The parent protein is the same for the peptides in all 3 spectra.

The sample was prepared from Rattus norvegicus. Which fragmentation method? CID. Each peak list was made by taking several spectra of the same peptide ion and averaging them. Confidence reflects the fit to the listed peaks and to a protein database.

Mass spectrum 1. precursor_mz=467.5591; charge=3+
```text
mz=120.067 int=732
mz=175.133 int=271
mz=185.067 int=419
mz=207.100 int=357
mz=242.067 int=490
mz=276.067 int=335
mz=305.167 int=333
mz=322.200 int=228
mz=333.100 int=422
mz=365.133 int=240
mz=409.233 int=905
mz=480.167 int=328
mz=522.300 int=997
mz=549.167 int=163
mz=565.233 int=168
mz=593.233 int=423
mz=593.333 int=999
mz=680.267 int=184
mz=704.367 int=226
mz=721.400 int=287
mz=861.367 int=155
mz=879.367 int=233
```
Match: DC(+57.02)GFLSQALSFR [firm]
Peak identities:
322.20: y2
409.23: y3
522.30: y4
593.33: y5
721.40: y6
276.07: b2
480.17: b4
593.23: b5
680.27: b6
879.37: b8
305.17: y2-NH3
704.37: y6-NH3
861.37: b8-H2O
365.13: C(+57.02)GF internal

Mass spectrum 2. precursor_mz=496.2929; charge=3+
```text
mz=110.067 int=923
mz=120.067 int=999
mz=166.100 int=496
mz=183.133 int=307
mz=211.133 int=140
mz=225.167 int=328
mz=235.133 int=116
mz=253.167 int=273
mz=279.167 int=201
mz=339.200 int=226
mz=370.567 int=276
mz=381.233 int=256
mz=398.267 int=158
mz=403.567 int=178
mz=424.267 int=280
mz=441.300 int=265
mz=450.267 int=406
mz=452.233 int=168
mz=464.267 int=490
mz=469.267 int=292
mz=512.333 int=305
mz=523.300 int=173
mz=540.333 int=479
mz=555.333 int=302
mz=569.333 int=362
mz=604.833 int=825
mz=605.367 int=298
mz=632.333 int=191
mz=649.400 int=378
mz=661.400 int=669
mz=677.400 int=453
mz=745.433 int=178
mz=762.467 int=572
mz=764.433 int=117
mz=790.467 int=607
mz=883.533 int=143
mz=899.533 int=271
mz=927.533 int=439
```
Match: RLQAAHLHPIAIF [firm]
Peak identities:
279.17: y2
540.33: b5
677.40: b6
339.20: b6 2+
790.47: b7
927.53: b8
464.27: b8 2+
569.33: b10 2+
604.83: b11 2+
661.40: b12 2+
253.17: b2-NH3
381.23: b3-NH3
523.30: b5-NH3
512.33: a5
649.40: a6
762.47: a7
899.53: a8

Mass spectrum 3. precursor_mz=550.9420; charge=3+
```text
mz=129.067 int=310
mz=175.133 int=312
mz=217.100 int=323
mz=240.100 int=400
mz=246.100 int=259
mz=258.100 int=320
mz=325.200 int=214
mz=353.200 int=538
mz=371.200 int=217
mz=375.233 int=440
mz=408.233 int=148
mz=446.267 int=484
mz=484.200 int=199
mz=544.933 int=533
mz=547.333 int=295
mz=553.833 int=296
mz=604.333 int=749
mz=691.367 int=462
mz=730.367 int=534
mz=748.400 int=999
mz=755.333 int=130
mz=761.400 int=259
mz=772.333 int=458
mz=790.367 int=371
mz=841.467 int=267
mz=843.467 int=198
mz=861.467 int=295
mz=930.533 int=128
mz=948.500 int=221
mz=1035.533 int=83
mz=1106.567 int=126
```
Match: EQLMNSSLGSGTASLR [firm]
Peak identities:
375.23: y3
446.27: y4
604.33: y6
691.37: y7
748.40: y8
861.47: y9
948.50: y10
1035.53: y11
761.40: y15 2+
258.10: b2
371.20: b3
730.37: y8-H2O
843.47: y9-H2O
240.10: b2-H2O
772.33: b7-H2O
544.93: precursor-H2O 3+

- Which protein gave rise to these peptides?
  Disks large homolog 4 (Dlg4, P31016).

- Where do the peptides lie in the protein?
  EQLMNSSLGSGTASLR (409-424), DCGFLSQALSFR (444-455), RLQAAHLHPIAIF (637-649).

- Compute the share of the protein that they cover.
  6% (41 of 724 residues).